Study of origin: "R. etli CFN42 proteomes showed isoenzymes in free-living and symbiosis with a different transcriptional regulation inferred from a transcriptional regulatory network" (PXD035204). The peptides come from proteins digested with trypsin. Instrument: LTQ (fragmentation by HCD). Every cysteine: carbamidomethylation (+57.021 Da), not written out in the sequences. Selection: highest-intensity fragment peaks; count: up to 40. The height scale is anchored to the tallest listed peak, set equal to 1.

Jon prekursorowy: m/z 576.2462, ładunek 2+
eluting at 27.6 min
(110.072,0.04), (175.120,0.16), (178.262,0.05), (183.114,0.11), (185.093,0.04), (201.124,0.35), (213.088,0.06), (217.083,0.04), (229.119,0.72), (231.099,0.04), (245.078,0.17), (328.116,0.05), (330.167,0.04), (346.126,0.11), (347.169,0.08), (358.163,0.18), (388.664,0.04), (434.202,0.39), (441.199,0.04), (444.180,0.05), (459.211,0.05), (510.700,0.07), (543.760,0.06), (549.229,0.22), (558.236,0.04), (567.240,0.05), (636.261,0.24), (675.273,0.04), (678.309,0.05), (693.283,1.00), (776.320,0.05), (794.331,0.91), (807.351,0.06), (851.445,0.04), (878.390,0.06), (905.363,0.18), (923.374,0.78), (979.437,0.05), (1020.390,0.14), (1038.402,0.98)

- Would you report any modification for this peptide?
  No, none to report.

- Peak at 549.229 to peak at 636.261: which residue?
  The step is 87.032; serine (S) has residue mass 87.032 and matches it.

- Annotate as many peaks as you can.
  175.120: y1+
201.124: a2+
213.088: internal ET-H2O
217.083: internal DE-CO
229.119: b2+
231.099: internal ET
245.078: internal DE
328.116: internal DET-H2O
330.167: a3+
346.126: internal DET
347.169: y3+
358.163: b3+
388.664: y8-H2O++
434.202: y4+
441.199: b4-H2O+
459.211: b4+
510.700: y10-H2O++
549.229: y5+
567.240: precursor-H2O++
636.261: y6+
675.273: y7-H2O+
693.283: y7+
776.320: y8-H2O+
794.331: y8+
905.363: y9-H2O+
923.374: y9+
1020.390: y10-H2O+
1038.402: y10+

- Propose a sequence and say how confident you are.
  IDETGSDSGDR
Match probability: 0.99
Lower-ranked matches: none
Another precursor seems to contribute: ATTAESDTAER [z=2] - y6+ 678.309, y7+ 807.351, y8+ 878.390, y9+ 979.437